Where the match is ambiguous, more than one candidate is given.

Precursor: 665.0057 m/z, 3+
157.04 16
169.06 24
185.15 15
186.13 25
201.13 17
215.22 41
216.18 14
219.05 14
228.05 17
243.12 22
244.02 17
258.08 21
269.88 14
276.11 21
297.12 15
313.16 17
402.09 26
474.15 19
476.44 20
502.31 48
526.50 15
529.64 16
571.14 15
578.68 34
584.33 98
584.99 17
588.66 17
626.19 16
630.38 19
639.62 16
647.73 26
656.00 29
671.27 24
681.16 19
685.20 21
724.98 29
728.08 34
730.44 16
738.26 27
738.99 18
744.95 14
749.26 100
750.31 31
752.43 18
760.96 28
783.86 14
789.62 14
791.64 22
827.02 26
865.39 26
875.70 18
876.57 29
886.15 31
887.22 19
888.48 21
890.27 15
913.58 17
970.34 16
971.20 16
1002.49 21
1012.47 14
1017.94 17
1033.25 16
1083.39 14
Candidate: IEPAQLDNILHPNFDEK, 0.99
Modifications: none
Formula: C89H137N23O29
Error: +0.0 ppm
Matched intensity: 30%
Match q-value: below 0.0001
From protein: Pyruvate, phosphate dikinase (ppdK, D6GPQ7)
Species: Filifactor alocis
Precursor neutral mass: 1991.995 Da
Labelled peaks:
157.04 16 none
169.06 24 none
185.15 15 none
186.13 25 none
201.13 17 none
215.22 41 a2
216.18 14 none
219.05 14 none
228.05 17 none
243.12 22 b2
244.02 17 none
258.08 21 y2-18
269.88 14 none
276.11 21 y2
297.12 15 none
313.16 17 none
402.09 26 none
474.15 19 none
476.44 20 none
502.31 48 none
526.50 15 none
529.64 16 none
571.14 15 none
578.68 34 none
584.33 98 y15^3+
584.99 17 none
588.66 17 none
626.19 16 none
630.38 19 none
639.62 16 none
647.73 26 none
656.00 29 none
671.27 24 y11^2+ or b12^2+
681.16 19 none
685.20 21 none
724.98 29 none
728.08 34 y12^2+
730.44 16 none
738.26 27 none
738.99 18 none
744.95 14 none
749.26 100 y6
750.31 31 y6 isotope
752.43 18 none
760.96 28 none
783.86 14 none
789.62 14 none
791.64 22 none
827.02 26 none
865.39 26 none
875.70 18 none
876.57 29 none
886.15 31 y7
887.22 19 y7 isotope
888.48 21 none
890.27 15 none
913.58 17 none
970.34 16 none
971.20 16 none
1002.49 21 none
1012.47 14 none
1017.94 17 none
1033.25 16 none
1083.39 14 none

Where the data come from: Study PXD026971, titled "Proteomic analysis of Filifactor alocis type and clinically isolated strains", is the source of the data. Sample species: Filifactor alocis. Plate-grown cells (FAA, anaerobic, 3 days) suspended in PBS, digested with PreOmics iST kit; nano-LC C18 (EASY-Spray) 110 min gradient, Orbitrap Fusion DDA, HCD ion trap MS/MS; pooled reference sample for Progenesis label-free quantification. Recorded for this sample: material: cells; medium: fastidious anaerobe agar; time: 3 days; extract: tryptic digest (PreOmics iST). Protein cleavage by trypsin. Mass spectrometer Orbitrap Fusion, fragmentation HCD. Expect fragment mass errors of up to 0.5 m/z.